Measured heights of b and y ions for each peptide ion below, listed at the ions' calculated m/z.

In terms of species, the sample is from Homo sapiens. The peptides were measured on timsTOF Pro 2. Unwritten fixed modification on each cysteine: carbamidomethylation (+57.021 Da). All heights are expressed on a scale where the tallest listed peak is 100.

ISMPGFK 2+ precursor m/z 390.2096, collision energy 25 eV
448.255 100 y4; 666.328 70 y6; 351.203 59 y3; 579.296 35 y5;
294.181 13 y2

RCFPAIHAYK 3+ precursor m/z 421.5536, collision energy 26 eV
632.297 100 b5; 518.272 63 y4; 464.207 53 b3; 310.176 46 y2;
441.724 44 b7++; 702.393 42 y6; 745.381 33 b6; 381.213 28 y3;
316.652 27 b5++; 631.356 27 y5; 317.139 22 b2; 477.242 16 b8++;
561.260 15 b4

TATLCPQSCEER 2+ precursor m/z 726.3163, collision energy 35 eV
905.378 100 y7; 1065.409 57 y8; 274.140 54 b3; 1178.493 43 y9;
644.307 36 b6; 593.235 26 y4; 1279.541 22 y10; 387.224 11 b4;
433.204 11 y3; 547.254 11 b5; 680.267 11 y5

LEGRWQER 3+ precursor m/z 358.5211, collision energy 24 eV
304.162 100 y2; 432.220 90 y3; 243.134 75 b2; 480.736 73 y7++;
618.299 61 y4; 387.704 58 y5++; 309.653 44 y4++; 416.215 31 y6++

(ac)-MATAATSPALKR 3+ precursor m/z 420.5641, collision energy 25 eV
292.698 100 y5++; 543.287 65 b11++; 416.298 57 y3; 676.297 54 b7;
487.335 53 y4; 303.214 38 y2; 584.388 38 y5

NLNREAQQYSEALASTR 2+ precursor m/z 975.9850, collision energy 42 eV
954.475 100 b8; 826.417 49 b7; 498.278 44 b4; 618.357 44 y6;
1517.734 17 b13; 547.320 16 y5; 997.495 16 y9

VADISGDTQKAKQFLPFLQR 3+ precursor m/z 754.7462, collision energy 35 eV
660.383 100 y5; 286.140 54 b3; 399.224 54 b4; 932.507 45 y16++;
330.695 40 y5++; 773.467 38 y6; 920.535 34 y7; 543.775 32 b11++;
607.822 31 b12++; 1048.594 29 y8; 802.967 25 y13++; 888.991 25 y15++;
563.330 23 y4; 1247.726 21 y10; 1176.689 18 y9; 658.304 17 b7;
671.852 9 b13++; 1046.563 9 y18++; 1375.821 8 y11; 486.256 7 b5;
524.801 7 y8++; 989.049 7 y17++; 1082.081 7 y19++

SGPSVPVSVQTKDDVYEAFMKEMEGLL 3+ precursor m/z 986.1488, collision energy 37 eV
1265.116 100 y22++; 428.214 91 b5; 431.250 51 y4; 1003.989 43 b19++;
641.836 41 b13++; 1356.630 41 b25++; 938.494 37 b10; 810.436 32 b9;
1328.120 29 b24++; 624.335 26 b7; 699.349 25 b14++; 302.207 24 y3;
894.936 24 b17++; 1413.172 23 b26++; 930.455 22 b18++; 329.146 22 b4;
245.186 20 y2; 562.291 19 y5; 950.469 19 y8; 1123.540 19 y19++;
1168.574 18 y10; 1358.166 18 y24++; 1496.759 18 b15; 1263.598 16 b23++;
1009.976 15 y17++; 830.415 14 b16++; 1659.822 14 b16; 959.452 13 y16++;
1198.078 13 b22++; 1039.542 12 b11; 1167.637 12 b12; 1297.617 12 y11;
584.791 12 y10++; 1097.537 12 y9; 1069.509 11 b20++; 1314.650 11 y23++;
1216.590 7 y21++; 1460.680 7 y12; 410.218 6 y7++; 691.333 6 y6;
780.378 6 y13++; 819.428 6 y7

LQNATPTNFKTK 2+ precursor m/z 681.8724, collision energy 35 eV
936.515 100 y8; 242.150 60 b2; 835.467 43 y7; 427.230 41 b4;
1121.595 35 y10; 625.330 34 b6; 248.160 31 y2; 637.367 25 y5;
1007.552 19 y9; 356.193 18 b3; 376.255 10 y3; 1216.632 9 b11;
523.324 8 y4; 987.489 8 b9

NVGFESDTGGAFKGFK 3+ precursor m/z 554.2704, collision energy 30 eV
214.119 100 b2; 406.227 90 y8++; 479.298 73 y4; 456.751 65 y9++;
912.494 62 y9; 271.140 55 b3; 626.366 48 y5; 1027.521 48 y10;
557.780 46 y11++; 351.203 34 y3; 811.446 34 y8; 622.301 31 y12++;
1114.553 30 y11; 754.425 18 y7; 547.251 15 b5; 724.346 15 y14++;
1243.595 15 y12

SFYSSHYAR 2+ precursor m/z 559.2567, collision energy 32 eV
720.342 100 y6; 175.119 59 y1; 883.406 57 y7; 409.219 39 y3;
633.310 33 y5; 398.171 20 b3; 546.278 13 y4; 235.108 8 b2

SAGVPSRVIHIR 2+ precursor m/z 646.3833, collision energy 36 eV
538.346 100 y4; 637.414 60 y5; 655.352 36 b7; 1117.648 36 b11;
425.262 33 y3; 315.166 28 b4; 1004.564 26 b10; 867.505 16 b9;
216.098 12 b3

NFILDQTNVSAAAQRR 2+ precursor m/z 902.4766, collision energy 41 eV
601.353 100 y5; 375.203 91 b3; 1073.581 55 y10; 759.422 47 y7;
1429.751 44 y13; 488.287 31 b4; 1316.667 31 y12